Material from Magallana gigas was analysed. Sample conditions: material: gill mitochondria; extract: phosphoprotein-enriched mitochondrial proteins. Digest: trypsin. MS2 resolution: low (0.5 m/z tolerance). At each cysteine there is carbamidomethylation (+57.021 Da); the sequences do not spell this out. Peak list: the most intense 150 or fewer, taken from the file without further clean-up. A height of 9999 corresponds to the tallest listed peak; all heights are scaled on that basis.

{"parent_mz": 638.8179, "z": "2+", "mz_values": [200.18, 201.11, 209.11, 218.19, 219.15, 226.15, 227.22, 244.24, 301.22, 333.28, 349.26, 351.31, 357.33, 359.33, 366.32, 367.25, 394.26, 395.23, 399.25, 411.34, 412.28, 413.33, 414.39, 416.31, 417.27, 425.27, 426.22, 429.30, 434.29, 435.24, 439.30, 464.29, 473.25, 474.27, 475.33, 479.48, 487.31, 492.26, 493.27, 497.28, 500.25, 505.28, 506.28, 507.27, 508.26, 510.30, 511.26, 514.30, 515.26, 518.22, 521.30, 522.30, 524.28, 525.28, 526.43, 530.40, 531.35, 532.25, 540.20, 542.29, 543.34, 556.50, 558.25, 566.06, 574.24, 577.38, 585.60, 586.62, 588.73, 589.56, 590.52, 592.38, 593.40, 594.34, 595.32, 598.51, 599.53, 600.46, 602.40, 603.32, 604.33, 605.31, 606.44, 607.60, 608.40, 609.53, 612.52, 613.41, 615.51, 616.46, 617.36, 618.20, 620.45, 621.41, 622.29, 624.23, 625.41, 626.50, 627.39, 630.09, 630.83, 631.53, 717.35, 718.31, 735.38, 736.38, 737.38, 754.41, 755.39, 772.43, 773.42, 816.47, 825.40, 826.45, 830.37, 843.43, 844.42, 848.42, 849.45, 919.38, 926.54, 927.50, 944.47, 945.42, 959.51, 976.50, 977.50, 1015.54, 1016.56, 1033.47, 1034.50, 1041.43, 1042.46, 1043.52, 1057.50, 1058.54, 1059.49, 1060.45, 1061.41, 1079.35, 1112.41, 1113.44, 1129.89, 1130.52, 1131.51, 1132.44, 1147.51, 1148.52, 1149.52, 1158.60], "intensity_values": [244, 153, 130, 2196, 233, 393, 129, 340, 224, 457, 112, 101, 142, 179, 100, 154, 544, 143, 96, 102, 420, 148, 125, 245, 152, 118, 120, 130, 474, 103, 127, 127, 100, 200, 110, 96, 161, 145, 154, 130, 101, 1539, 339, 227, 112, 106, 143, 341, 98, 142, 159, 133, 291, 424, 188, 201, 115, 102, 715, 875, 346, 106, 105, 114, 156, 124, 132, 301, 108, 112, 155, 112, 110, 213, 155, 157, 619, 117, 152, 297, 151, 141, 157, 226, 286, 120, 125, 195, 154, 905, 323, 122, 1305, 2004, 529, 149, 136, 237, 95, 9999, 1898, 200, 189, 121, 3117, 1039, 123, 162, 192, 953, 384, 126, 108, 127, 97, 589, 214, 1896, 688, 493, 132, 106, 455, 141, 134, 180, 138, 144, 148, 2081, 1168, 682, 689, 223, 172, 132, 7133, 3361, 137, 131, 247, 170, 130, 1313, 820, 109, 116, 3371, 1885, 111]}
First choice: KDGQITEATDAK (prob. 0.90)
Modifications: none
Elemental formula: C52H89N15O22
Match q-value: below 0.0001
Precursor neutral mass: 1275.621 Da
Peak identities:
y2-H2O+	200.18
y2+	218.19
b2-H2O+	226.15
b2+	244.24
b3+	301.22
y3+	333.28
b4-NH3+	412.28
b4-NH3+ M+1	413.33
y4+	434.29
y4+ M+1	435.24
y5+	505.28
y5+ M+1	506.28
a5+	514.30
b5-H2O+	524.28
b5-NH3+	525.28
b5-NH3+ M+1	526.43
b5+	542.29
b5+ M+1	543.34
precursor-H2O++	630.09
y7+	735.38
y7+ M+1	736.38
b7+	772.43
b7+ M+1	773.42
b8+	843.43
b8+ M+1	844.42
y8+	848.42
y8+ M+1	849.45
b9+	944.47
b9+ M+1	945.42
y10+	1033.47
y10+ M+1	1034.50
b10-H2O+	1041.43
b10-NH3+	1042.46
b10-NH3+ M+1	1043.52
b10+	1059.49
b10+ M+1	1060.45
b11+	1130.52
y11+	1148.52
y11+ M+1	1149.52